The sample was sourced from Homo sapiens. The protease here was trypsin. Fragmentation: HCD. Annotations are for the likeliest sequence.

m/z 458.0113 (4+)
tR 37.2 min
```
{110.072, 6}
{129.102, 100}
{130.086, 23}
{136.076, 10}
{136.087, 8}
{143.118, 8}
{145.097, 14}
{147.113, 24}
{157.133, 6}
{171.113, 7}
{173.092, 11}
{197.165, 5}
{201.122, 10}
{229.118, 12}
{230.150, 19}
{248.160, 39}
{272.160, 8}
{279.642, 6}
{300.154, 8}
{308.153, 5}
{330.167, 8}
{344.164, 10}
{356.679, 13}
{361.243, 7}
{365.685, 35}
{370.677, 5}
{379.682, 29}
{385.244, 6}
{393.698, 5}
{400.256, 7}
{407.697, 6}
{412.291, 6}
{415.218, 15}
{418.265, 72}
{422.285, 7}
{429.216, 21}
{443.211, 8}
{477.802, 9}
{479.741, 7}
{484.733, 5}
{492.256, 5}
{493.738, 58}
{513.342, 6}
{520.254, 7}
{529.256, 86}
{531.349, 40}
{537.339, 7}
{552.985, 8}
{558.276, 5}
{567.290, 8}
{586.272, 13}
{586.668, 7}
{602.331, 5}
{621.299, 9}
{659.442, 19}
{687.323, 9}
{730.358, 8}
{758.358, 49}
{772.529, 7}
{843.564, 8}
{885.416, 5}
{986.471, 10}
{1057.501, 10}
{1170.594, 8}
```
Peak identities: y1 +K at 147.113; y2 +T at 248.160; y3 +L at 361.243; y4 +G at 418.265; y5 +I at 531.349; y6 +K at 659.442; y7 +I at 772.529; y8 +A at 843.564; y8(2+) at 422.285; y14(3+) at 552.985; y15(3+) +T at 586.668; b2 +AT at 173.092; b4 +YR at 492.256; b5 +E at 621.299; b6 +H at 758.358; b6(2+) at 379.682; b7(2+) +V at 429.216; b8 +E at 986.471; b8(2+) at 493.738; b9 +A at 1057.501; b9(2+) at 529.256; b10 +I at 1170.594; y1-H2O at 129.102; y1-NH3 at 130.086; y2-H2O at 230.150; y4-H2O at 400.256; y4-NH3(2+) at 201.122; y5-H2O at 513.342; y9-H2O(2+) at 477.802; b6-H2O(2+) at 370.677; b8-H2O(2+) at 484.733; b9-H2O(2+) at 520.254; a2 at 145.097; a6 at 730.358; int(IG-CO) at 143.118; int(IG) at 171.113; int(VE) at 229.118; int(GLT) at 272.160; int(VEA) at 300.154; int(IGLT) at 385.244; int(IKIG) at 412.291; int(YREH) at 586.272; H immonium at 110.072; Y immonium at 136.076
Interpretation: ATYREHVEAIKIGLTK
Certainty: almost certain
Modified residues: none | Calculated mass: 1828.0207 Da | Precursor error: -2.5 ppm | Intensity explained: 82% | Bonds covered: 14 of 15 | Source protein: Outer kinetochore KNL1 complex subunit ZWINT (ZWINT, O95229) | Neutral mass: 1828.016 Da | Order not shown by the fragments: Y3-R4